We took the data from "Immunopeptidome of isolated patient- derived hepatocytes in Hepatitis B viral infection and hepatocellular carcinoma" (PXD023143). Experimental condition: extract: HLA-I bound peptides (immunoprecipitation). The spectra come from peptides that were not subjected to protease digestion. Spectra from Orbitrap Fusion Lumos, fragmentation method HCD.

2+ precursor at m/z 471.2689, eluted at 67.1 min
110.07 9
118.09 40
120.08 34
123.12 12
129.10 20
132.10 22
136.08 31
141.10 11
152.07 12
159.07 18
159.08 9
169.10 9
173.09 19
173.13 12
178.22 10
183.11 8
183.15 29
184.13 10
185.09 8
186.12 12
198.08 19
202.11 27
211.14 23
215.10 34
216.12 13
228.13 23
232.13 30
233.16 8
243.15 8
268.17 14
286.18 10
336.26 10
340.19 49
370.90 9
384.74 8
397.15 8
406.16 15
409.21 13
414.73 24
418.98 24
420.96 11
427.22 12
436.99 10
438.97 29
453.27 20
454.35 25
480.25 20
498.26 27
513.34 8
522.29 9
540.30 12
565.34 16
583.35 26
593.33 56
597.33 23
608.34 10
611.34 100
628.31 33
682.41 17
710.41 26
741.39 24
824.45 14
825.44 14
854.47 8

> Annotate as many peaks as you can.
118.09 (y1), 232.13 (y2), 211.14 (b2), 453.27 (b4), 540.30 (b5), 611.34 (b6), 710.41 (b7), 824.45 (b8), 215.10 (y2-NH3), 522.29 (b5-H2O), 593.33 (b6-H2O), 183.15 (a2), 583.35 (a6), 682.41 (a7), 340.19 (internal PIE), 427.22 (internal PIES), 498.26 (internal PIESA), 597.33 (internal PIESAV)

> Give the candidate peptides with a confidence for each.
LPIESAVNV - 98%

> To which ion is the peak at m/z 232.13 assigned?
m/z 232.13 is identified as y2, representing the last 2 residues (NV), charge 1+.

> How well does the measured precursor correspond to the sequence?
Expected m/z 471.2687; deviation +0.3 ppm.